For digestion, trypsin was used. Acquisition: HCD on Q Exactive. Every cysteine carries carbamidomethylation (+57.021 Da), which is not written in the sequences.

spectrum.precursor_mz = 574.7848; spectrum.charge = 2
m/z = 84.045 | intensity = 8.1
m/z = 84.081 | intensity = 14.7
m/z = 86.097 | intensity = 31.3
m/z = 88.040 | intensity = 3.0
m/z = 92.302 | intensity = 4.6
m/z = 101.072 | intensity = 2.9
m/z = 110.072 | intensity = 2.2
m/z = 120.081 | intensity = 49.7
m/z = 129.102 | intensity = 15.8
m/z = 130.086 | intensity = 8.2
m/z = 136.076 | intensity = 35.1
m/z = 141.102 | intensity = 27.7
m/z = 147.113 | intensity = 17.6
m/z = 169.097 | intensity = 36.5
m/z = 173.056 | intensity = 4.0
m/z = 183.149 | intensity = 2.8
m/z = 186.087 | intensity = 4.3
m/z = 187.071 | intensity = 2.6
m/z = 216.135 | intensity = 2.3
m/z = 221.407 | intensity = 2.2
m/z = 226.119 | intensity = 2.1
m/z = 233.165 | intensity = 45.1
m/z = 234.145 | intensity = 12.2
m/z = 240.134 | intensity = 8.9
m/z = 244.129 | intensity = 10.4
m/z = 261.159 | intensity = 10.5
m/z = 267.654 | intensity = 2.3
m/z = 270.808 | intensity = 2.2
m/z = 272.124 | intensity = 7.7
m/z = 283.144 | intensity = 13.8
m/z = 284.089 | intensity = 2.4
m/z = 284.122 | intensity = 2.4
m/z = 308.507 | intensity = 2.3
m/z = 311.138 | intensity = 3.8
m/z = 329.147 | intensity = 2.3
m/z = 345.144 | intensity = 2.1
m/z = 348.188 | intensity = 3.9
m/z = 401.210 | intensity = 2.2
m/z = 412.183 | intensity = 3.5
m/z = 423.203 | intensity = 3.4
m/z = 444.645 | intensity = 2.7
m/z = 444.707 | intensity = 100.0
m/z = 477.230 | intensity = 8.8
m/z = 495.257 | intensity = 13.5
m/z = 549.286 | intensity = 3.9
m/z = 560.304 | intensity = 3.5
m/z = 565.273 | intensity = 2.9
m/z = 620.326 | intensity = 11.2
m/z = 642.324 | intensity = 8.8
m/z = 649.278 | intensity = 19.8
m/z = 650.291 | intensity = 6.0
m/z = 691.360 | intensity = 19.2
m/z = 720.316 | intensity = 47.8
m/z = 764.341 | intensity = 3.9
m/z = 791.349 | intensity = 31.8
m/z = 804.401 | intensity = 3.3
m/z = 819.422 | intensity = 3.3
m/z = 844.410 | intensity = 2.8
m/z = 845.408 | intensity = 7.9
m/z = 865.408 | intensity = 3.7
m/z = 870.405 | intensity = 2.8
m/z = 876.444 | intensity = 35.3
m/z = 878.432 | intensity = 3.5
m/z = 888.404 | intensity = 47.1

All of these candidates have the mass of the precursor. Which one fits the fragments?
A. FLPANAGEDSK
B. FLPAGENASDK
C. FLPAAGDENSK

FLPAAGDENSK (C). Looking at matched b and y ions, we get 7 for A, 6 for B and 10 for C.

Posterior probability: 99%
Labelled peaks:
ion	m/z
y1	147.113
y2	234.145
y3	348.188
y4	477.230
y6	649.278
y7	720.316
y8	791.349
y9	888.404
y9++	444.707
b2	261.159
y1-H2O	129.102
y1-NH3	130.086
y2-H2O	216.135
a2	233.165
int(PA-CO)	141.102
int(PA)	169.097
int(GD)	173.056
int(PAA)	240.134
int(PAAGD)	412.183
E-H2O immonium	84.045
K-NH3 immonium	84.081
L/I immonium	86.097
D immonium	88.040
F immonium	120.081